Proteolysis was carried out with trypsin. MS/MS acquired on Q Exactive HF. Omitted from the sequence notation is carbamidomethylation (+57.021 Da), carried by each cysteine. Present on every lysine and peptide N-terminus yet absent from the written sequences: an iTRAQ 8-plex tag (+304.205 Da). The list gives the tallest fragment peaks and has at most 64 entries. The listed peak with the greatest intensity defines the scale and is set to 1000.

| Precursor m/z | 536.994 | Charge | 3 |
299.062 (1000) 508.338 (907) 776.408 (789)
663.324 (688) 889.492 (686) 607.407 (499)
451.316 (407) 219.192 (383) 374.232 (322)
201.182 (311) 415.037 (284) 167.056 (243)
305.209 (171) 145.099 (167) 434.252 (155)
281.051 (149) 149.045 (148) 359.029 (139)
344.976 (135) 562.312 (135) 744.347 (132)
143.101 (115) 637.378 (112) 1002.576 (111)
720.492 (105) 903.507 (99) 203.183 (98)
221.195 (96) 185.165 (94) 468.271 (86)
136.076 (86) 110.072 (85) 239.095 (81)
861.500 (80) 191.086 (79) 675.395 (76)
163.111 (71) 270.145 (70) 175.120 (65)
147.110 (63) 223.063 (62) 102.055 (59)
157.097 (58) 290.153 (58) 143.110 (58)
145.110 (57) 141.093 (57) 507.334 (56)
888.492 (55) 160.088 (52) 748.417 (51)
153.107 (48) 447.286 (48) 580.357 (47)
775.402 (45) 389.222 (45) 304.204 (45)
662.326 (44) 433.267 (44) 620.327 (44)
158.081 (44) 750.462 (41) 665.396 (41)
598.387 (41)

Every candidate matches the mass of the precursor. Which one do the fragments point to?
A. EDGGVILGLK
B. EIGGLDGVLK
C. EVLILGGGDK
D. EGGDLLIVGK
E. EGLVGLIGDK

D, i.e. EGGDLLIVGK. b and y ion matches: 3 for A, 4 for B, 2 for C, 10 for D and 2 for E.

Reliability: almost certain, 99%
Annotation: 102.055 is immonium E, 157.097 is VG internal, 304.204 is y3(2+), 434.252 is b1, 451.316 is y1, 508.338 is y2, 607.407 is y3, 663.324 is b4, 720.492 is y4, 748.417 is a5, 776.408 is b5, 861.500 is a6, 889.492 is b6, 1002.576 is b7